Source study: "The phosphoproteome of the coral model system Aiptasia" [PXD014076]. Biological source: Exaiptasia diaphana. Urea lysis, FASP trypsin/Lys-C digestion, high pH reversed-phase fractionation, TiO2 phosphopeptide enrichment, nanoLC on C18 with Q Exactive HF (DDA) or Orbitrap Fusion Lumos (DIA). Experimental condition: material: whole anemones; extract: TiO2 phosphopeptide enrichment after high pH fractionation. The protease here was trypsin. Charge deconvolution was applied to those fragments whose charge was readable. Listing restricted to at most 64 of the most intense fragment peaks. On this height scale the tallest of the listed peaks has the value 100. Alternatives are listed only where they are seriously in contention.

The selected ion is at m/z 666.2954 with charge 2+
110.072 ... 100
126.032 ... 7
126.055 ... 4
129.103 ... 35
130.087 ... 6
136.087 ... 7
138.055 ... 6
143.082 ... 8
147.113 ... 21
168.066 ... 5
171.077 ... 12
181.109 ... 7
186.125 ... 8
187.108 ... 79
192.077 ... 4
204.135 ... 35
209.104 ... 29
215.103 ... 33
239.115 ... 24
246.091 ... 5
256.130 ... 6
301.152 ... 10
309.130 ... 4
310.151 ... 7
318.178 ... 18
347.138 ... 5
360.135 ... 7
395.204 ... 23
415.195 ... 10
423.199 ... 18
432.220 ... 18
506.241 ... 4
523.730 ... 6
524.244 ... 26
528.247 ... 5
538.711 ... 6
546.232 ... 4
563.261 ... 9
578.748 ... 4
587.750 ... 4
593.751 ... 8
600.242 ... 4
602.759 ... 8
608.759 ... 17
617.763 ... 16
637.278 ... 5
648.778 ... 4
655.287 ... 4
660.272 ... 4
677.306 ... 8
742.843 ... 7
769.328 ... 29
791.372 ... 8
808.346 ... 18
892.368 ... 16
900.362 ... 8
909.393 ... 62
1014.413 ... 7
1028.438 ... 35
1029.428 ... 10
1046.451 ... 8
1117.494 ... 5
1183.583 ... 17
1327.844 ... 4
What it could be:
#1 DVAHTMNMNNGK (secure, 99%)
PTMs: none
Elemental formula: C52H86N18O19S2
Calculated mass: 1330.5758 Da
Precursor mass error: +0.3 ppm
Intensity explained: 81%
Measured neutral mass: 1330.576 Da
Annotation: 110.072 imm(H) | 129.103 y1-H2O | 130.087 y1-NH3 | 147.113 y1 | 181.109 internal-AH-CO | 186.125 y2-H2O | 187.108 a2 | 204.135 y2 | 209.104 internal-AH | 215.103 b2 | 239.115 internal-HT | 246.091 internal-MN | 301.152 y3-NH3 | 310.151 internal-AHT | 318.178 y3 | 347.138 internal-TMN | 360.135 internal-NMN | 395.204 a4 | 415.195 y4-NH3 | 423.199 b4 | 432.220 y4 | 506.241 b5-H2O | 523.730 y9++ | 524.244 b5 | 546.232 y5-NH3 | 563.261 y5 | 637.278 b6-H2O | 655.287 b6 | 660.272 y6-NH3 | 677.306 y6 | 769.328 b7 | 808.346 y7 | 892.368 y8-NH3 | 909.393 y8 | 1014.413 b9 | 1028.438 y9-H2O | 1029.428 y9-NH3 | 1046.451 y9 | 1117.494 y10